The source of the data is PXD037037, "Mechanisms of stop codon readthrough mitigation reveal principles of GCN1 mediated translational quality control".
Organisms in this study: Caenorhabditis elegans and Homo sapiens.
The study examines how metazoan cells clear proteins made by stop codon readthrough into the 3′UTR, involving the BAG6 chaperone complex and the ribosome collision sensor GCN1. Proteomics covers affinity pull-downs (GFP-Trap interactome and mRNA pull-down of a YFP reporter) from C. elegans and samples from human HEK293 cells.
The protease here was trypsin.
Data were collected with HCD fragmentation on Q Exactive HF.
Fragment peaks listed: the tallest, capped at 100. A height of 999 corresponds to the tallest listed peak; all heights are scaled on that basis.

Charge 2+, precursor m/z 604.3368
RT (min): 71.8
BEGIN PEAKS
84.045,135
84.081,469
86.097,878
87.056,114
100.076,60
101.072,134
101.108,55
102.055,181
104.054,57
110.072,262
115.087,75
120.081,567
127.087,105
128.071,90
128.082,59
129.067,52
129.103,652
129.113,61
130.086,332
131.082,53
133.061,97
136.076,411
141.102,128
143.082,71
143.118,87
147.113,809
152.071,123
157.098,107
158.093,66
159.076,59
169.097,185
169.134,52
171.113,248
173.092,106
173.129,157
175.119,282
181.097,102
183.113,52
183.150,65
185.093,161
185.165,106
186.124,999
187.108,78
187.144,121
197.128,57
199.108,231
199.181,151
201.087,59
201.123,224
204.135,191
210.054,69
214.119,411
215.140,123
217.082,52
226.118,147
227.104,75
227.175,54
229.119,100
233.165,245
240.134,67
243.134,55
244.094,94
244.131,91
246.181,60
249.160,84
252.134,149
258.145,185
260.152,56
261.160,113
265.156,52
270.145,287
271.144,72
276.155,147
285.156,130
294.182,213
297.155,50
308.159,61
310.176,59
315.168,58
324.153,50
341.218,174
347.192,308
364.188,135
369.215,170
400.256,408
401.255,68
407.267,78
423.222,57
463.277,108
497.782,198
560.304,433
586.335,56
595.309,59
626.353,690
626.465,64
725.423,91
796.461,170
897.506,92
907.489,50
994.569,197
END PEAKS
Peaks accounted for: imm(E-H2O) 84.045 | imm(K-NH3) 84.081 | a1 87.056 | imm(K) 101.108 | imm(E) 102.055 | y1-H2O 129.103 | y1-NH3 130.086 | y1 147.113 | a2 186.124 | y2-NH3 187.108 | y2 204.135 | b2 214.119 | PTA-H2O internal 252.134 | PTA internal 270.145 | PEP internal 324.153 | VPTA internal 369.215 | y4 400.256 | VPEP internal 423.222 | y10 2+ 497.782 | PTAVPE internal 595.309 | y6 626.353 | y7 725.423 | y8 796.461 | y9 897.506 | y10 994.569
Likeliest peptide: NVPTAVPEPVGK
Reliability: 99%
Modified residues: none | Theoretical neutral mass: 1206.6608 Da | Share of listed intensity explained: 41% | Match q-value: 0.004 | Taxon: Caenorhabditis elegans | Order taken from the database: N1-V2, P7-E8, P9-V10